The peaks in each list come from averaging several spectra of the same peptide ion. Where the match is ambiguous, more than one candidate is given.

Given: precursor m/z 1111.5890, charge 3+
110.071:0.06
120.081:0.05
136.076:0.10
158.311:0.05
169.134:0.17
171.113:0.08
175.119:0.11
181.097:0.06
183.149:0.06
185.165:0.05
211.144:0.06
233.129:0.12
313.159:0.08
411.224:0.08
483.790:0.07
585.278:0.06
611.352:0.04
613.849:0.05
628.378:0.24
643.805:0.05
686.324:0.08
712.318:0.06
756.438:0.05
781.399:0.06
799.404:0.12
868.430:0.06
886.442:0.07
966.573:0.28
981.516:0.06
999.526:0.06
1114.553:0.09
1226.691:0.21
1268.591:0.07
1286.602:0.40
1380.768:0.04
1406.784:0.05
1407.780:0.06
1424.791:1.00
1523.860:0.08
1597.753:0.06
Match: GYINHTLSLDGDPVDVLVPTPYPLQPGSVIR
Conf.: 0.99
Lower-ranked matches: none in contention
Mods: none
Bonds covered: 15 of 30
Taxon: Escherichia coli
Order not shown by the fragments: G1-H5, G11-D12, P13-D15, V16-L17, P19-T20, P21-Y22, P23-L24, P26-I30
Peak labels: 1424.791 y(13); 1286.602 b(12); 966.573 y(9); 628.378 y(6); 1226.691 y(11); 799.404 b(7); 175.119 y(1); 136.076 imm(Y); 1114.553 b(10); 686.324 b(6); 1523.860 y(14); 411.224 internal-PVDV; 483.790 y(9)^2; 1268.591 b(12)-H2O; 886.442 b(8); 211.144 internal-PL; 999.526 b(9); 110.071 imm(H); 183.149 internal-PL-CO; 1597.753 b(15); 1407.780 y(13)-H2O iso1; 868.430 b(8)-H2O; 585.278 b(5); 781.399 b(7)-H2O; 981.516 b(9)-H2O; 1406.784 y(13)-H2O; 756.438 y(7); 613.849 y(11)^2; 643.805 b(12)^2; 611.352 y(6)-NH3

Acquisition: The sample derives from Escherichia coli. Fragmented using HCD.